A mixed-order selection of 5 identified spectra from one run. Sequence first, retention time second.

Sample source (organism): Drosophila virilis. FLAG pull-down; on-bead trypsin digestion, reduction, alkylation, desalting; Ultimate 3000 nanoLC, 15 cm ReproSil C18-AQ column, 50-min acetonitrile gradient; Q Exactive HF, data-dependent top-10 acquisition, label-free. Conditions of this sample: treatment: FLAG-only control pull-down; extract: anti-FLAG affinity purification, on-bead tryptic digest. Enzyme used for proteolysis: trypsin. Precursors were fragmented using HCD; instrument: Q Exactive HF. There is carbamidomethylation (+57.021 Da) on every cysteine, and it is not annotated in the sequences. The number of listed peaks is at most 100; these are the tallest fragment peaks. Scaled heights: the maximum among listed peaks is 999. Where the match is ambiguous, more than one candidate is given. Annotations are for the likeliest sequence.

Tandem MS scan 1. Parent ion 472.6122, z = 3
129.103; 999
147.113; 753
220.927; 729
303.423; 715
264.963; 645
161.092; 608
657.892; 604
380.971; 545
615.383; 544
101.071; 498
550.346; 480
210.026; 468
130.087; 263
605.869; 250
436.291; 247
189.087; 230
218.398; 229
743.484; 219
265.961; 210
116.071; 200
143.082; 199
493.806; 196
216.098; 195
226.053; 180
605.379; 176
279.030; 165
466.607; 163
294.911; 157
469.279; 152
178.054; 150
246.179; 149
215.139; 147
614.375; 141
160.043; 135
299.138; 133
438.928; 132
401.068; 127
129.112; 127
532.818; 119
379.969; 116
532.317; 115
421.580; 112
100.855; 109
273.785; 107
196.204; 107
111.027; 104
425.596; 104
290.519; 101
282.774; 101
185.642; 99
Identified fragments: 101.07 [Imm-Q] | 129.10 [y1-H2O] | 130.09 [y1-NH3] | 147.11 [y1] | 161.09 [a2] | 189.09 [b2] | 246.18 [y2] | 299.14 [b3-H2O] | 436.29 [y8++] | 438.93 [y12+++] | 466.61 [parent-H2O+++] | 493.81 [y9++] | 550.35 [y10++] | 614.38 [y11++] | 615.38 [y6] | 657.89 [y12++] | 743.48 [y7]
Putative IDs:
1. TSQLDKKGAQLVK | 0.99
Recorded at 41.4 min

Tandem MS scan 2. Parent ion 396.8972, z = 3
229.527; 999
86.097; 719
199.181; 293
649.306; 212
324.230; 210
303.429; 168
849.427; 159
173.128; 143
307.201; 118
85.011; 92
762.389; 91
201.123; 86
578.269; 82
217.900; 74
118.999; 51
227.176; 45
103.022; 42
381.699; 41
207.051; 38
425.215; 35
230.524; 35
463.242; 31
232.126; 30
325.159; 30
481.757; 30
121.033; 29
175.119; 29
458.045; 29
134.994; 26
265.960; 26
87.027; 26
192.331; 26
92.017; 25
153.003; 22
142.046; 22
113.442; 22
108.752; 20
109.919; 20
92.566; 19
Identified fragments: 86.10 [Imm-L/I] | 173.13 [int(LS-CO)] | 175.12 [y1] | 199.18 [a2] | 201.12 [int(LS)] | 227.18 [b2] | 232.13 [y3++] | 325.16 [y5++] | 381.70 [y6++] | 425.22 [y7++] | 463.24 [y3] | 481.76 [y8++] | 578.27 [y4] | 649.31 [y5] | 762.39 [y6] | 849.43 [y7]
Putative IDs:
1. LILSLADCKR | 0.99
Recorded at 53.3 min

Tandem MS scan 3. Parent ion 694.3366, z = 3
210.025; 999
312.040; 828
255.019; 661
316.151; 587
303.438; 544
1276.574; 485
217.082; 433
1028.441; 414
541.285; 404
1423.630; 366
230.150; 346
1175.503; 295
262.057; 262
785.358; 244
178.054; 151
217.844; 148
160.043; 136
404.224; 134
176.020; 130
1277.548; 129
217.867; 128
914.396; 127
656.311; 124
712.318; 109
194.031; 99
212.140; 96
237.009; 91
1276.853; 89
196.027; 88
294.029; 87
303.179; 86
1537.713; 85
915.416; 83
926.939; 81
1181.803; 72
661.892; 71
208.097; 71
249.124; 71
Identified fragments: 212.14 [b2-H2O] | 230.15 [b2] | 303.18 [y2] | 316.15 [int(SEV)] | 404.22 [y3] | 541.29 [y4] | 656.31 [y5] | 712.32 [y11++] | 785.36 [y6] | 914.40 [y7] | 1028.44 [y8] | 1175.50 [y9] | 1276.57 [y10] | 1423.63 [y11]
Putative IDs:
1. TKSEVIFTFNEEDHTQR | 0.99
Recorded at 53.1 min

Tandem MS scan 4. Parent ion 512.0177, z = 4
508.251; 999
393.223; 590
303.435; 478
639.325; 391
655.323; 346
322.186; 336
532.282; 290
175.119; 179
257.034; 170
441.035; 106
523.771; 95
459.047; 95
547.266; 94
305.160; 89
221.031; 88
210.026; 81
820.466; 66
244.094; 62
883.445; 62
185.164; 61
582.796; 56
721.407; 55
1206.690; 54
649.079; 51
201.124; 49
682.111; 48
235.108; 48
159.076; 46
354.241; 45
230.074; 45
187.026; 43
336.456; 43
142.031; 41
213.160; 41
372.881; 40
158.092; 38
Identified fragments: 158.09 [y1-NH3] | 175.12 [y1] | 244.09 [int(NE)] | 305.16 [y2-NH3] | 322.19 [b3] | 393.22 [y3] | 508.25 [y4] | 523.77 [b10-NH3++] | 532.28 [b10++] | 547.27 [y9-H2O++] | 639.33 [b12++] | 655.32 [y5] | 721.41 [b7] | 820.47 [b8] | 883.45 [y7]
Putative IDs:
1. IAHGKVDVNEVDLFDAFR | 0.99
Recorded at 63.1 min

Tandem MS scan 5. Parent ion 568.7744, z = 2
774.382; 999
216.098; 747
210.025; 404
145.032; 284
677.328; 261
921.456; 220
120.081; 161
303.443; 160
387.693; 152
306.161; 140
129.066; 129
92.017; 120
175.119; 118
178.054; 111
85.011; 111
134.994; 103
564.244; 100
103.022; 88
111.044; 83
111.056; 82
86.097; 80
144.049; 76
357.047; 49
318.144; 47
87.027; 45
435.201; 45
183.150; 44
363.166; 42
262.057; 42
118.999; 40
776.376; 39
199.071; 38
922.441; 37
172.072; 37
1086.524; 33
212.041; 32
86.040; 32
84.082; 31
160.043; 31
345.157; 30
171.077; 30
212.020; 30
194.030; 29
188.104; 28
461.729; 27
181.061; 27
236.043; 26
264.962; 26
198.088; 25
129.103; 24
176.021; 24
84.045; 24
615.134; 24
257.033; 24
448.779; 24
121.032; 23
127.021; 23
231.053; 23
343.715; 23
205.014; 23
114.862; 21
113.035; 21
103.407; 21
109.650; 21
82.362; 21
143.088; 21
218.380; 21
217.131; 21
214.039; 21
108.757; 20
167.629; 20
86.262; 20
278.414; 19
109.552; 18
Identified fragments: 84.05 [Imm-E-H2O] | 86.10 [Imm-L/I] | 120.08 [Imm-F] | 175.12 [y1] | 188.10 [a2] | 198.09 [b2-H2O] | 199.07 [b2-NH3] | 216.10 [b2] | 306.16 [y2] | 345.16 [b3-H2O] | 363.17 [b3] | 387.69 [y6++] | 435.20 [y3] | 564.24 [y4] | 677.33 [y5] | 774.38 [y6] | 921.46 [y7]
Putative IDs:
1. TNFPLEEMR | 0.99
Recorded at 56.8 min